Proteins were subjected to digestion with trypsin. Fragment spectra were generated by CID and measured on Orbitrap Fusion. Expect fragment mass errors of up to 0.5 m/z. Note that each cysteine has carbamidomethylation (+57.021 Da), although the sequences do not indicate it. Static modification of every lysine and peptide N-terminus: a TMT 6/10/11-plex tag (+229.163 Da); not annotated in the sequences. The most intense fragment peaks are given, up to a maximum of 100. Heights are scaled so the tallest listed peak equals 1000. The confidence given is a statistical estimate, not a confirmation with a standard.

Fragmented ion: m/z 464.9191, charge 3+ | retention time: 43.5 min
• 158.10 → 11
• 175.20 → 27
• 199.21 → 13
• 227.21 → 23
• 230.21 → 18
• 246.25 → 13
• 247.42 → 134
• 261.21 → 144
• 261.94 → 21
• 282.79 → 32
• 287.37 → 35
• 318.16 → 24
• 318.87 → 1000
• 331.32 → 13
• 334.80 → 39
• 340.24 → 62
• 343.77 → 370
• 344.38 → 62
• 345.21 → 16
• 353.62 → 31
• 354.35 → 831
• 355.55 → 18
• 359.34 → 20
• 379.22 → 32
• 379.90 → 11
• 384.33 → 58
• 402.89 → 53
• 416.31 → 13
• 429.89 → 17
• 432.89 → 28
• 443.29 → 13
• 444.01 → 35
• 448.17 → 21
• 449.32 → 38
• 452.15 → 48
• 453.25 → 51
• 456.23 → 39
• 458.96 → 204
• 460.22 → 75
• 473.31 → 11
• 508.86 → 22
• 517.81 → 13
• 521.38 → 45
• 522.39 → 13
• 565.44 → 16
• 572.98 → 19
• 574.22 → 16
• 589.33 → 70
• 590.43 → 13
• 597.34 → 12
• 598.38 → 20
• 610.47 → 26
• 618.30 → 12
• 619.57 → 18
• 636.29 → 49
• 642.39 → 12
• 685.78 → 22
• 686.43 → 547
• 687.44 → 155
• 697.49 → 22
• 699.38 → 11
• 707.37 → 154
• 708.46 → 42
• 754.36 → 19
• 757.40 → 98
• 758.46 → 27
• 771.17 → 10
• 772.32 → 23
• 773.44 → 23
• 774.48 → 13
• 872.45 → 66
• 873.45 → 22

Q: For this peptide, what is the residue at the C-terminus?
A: That is arginine (R).

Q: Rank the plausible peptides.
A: GPHDAPETLAR
Conf.: firm, 99%

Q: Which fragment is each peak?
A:
* 175.20 = y1
* 261.21 = b3(2+)
* 318.87 = b4(2+)
* 343.77 = y6(2+)
* 354.35 = b5(2+)
* 359.34 = y3
* 379.22 = y7(2+)
* 384.33 = b2
* 402.89 = b6(2+)
* 458.96 = precursor-H2O(3+)
* 460.22 = y4
* 521.38 = b3
* 522.39 = b3+i
* 589.33 = y5
* 590.43 = y5+i
* 636.29 = b4
* 686.43 = y6
* 687.44 = y6+i
* 707.37 = b5
* 708.46 = b5+i
* 757.40 = y7
* 758.46 = y7+i
* 872.45 = y8
* 873.45 = y8+i

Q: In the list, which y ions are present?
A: y1, y3, y4, y5, y6, y7 and y8.

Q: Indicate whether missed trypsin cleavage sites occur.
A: No, none.

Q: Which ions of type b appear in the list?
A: b2, b3, b4, b5 and b6.

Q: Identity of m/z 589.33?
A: The peak at m/z 589.33 belongs to y5, i.e. the last 5 residues (ETLAR), charge 1+.